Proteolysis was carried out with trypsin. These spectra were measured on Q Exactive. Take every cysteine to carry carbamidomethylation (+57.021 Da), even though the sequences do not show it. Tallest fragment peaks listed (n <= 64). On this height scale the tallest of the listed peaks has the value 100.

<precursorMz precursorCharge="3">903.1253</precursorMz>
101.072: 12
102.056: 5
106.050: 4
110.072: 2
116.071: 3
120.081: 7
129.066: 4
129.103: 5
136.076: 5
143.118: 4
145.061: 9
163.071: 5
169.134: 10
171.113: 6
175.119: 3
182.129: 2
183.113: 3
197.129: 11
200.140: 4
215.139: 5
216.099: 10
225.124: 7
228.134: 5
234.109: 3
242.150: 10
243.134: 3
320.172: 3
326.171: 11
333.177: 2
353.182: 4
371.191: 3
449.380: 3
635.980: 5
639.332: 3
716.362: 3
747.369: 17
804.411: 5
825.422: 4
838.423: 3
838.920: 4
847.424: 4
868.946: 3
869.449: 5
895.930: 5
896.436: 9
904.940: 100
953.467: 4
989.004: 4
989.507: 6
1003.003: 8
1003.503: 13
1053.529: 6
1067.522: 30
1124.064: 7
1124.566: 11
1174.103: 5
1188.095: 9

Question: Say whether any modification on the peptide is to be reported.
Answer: Nope.

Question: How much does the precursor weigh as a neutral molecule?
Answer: Take the m/z, subtract 1.00728, multiply what remains by 3, and you get 2706.354 Da.

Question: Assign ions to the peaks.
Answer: 106.050 = y1+, 163.071 = y2+, 234.109 = y3+, 333.177 = y4+, 320.172 = b2+, 639.332 = b10++, 747.369 = b12++, 847.424 = b14++, 904.940 = b15++, 953.467 = b16++, 1003.003 = b17++, 1067.522 = b18++, 1124.064 = b19++, 1188.095 = b20++, 145.061 = y2-H2O+, 216.099 = y3-H2O+, 716.362 = b5-NH3+, 838.423 = b14-H2O++, 838.920 = b14-NH3++, 895.930 = b15-H2O++, 896.436 = b15-NH3++, 129.066 = int AG, 143.118 = int VA-CO, 169.134 = int PV-CO, 171.113 = int VA, 197.129 = int PV, 200.140 = int QV-CO, 215.139 = int EL-CO, 225.124 = int EL-H2O, 228.134 = int QV, 242.150 = int LQ, 243.134 = int EL, 326.171 = int PVE, 353.182 = int ELQ-H2O, 371.191 = int ELQ, 101.072 = imm Q, 102.056 = imm E, 120.081 = imm F, 136.076 = imm Y, 1003.503 = b17++ iso1, 1124.566 = b19++ iso1

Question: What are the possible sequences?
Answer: YRAWRPTAFQSELSDPVELQVAGS
Posterior probability: 99%
Not ruled out: -